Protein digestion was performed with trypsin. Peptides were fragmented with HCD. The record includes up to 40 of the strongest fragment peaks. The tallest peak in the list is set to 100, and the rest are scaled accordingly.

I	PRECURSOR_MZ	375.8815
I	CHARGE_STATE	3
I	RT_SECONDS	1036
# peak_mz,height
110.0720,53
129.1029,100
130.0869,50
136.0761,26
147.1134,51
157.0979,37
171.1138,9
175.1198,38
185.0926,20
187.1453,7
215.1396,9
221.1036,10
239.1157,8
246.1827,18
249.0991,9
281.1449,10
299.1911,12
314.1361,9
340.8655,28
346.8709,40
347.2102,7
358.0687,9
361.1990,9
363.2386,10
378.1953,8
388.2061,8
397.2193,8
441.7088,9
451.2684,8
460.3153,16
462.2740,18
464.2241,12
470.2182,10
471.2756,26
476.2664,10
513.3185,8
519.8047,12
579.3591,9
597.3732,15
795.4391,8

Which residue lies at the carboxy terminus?
K = lysine.

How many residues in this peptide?
The peptide is 10 residues long.

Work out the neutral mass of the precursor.
1124.623 Da, found by subtracting 1.00728 from the m/z and multiplying the difference by 3.

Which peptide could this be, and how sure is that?
SPTDKHTLVK 0.99

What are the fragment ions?
147.1134 y1, 246.1827 y2, 460.3153 y4, 597.3732 y5, 299.1911 y5++, 363.2386 y6++, 471.2756 y8++, 519.8047 y9++, 346.8709 y9+++, 185.0926 b2, 129.1029 y1-H2O, 130.0869 y1-NH3, 579.3591 y5-H2O, 462.2740 y8-H2O++, 157.0979 a2, 187.1453 int TL-CO, 215.1396 int TL, 221.1036 int HT-H2O, 239.1157 int HT, 314.1361 int PTD, 451.2684 int HTLV, 110.0720 imm. H